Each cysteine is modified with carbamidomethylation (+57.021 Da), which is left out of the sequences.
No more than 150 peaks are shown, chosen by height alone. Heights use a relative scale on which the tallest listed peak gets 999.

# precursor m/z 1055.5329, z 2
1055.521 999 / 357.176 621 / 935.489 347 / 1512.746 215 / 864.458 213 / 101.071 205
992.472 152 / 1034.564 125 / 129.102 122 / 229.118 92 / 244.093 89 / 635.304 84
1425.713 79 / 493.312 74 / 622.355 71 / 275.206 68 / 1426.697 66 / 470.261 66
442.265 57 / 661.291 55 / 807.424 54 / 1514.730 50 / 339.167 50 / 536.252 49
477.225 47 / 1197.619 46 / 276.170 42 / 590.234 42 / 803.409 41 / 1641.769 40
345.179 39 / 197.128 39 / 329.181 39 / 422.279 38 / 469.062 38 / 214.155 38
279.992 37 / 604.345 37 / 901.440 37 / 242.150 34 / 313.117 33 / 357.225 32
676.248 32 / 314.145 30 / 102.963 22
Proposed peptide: LDQIQSGGNYVAGGQEAFKK
Probability: 0.99
Modifications: none; Molecular formula: C92H144N26O31; Calculated mass: 2109.0491 Da; Matched intensity: 60%; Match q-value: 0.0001; Measured neutral mass: 2109.051 Da
Labelled peaks:
Imm-Q	101.071
y1-H2O	129.102
internal QI-CO	214.155
b2	229.118
internal QI	242.150
internal DQ	244.093
y2	275.206
internal FK	276.170
internal AGGQ	314.145
a3	329.181
b3-H2O	339.167
b3	357.176
y3	422.279
a4	442.265
b4	470.261
y4	493.312
y5-H2O	604.345
y5	622.355
y7	807.424
y8	864.458
y9	935.489
y10	1034.564
y11	1197.619
y14	1425.713
y15	1512.746

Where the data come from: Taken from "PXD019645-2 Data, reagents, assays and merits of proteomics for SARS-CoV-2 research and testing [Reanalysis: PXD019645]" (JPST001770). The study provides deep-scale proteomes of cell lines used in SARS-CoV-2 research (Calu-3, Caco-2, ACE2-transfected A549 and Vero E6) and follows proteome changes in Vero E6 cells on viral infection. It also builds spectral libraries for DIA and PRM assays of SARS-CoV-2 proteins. Protein digestion was performed with trypsin. Spectra were acquired on Orbitrap Fusion Lumos.